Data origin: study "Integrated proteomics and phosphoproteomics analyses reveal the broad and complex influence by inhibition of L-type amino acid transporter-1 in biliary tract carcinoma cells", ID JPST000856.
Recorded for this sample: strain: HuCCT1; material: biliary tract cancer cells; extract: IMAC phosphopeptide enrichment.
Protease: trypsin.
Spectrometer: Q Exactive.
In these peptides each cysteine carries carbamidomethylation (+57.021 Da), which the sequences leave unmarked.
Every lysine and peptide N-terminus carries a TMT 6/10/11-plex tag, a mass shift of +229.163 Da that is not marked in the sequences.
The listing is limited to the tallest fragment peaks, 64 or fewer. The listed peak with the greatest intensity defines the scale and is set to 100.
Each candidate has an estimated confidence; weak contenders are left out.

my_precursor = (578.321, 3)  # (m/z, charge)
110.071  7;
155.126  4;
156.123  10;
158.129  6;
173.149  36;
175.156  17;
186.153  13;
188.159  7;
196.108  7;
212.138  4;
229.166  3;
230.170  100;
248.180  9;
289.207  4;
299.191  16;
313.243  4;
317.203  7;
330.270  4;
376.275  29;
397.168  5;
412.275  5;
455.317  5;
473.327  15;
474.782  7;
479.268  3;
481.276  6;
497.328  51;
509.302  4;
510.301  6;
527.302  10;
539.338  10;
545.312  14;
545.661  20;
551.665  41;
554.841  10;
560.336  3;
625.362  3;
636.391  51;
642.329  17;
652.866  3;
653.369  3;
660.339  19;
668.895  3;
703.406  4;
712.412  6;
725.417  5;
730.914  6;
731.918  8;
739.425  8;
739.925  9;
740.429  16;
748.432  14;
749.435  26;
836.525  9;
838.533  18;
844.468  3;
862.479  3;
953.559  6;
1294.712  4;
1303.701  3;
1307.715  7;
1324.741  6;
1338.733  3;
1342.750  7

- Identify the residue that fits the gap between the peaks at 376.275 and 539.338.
  The gap is 163.063, which matches tyrosine (Y), residue mass 163.063.

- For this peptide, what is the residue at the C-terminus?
  It is lysine (K).

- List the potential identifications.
  1. S[Phospho]LDDKPYK 99%

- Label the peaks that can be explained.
  m/z 376.28: y1
m/z 539.34: y2
m/z 636.39: y3
m/z 497.33: y4++
m/z 554.84: y5++
m/z 668.90: y7++
m/z 397.17: b1
m/z 412.28: b2-H3PO4
m/z 527.30: b3-H3PO4
m/z 642.33: b4-H3PO4
m/z 545.66: precursor-H3PO4+++
m/z 230.17: intact tag

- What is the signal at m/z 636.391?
  The peak at m/z 636.391 belongs to y3, i.e. the last 3 residues (PYK), charge 1+.

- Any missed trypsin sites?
  There are none.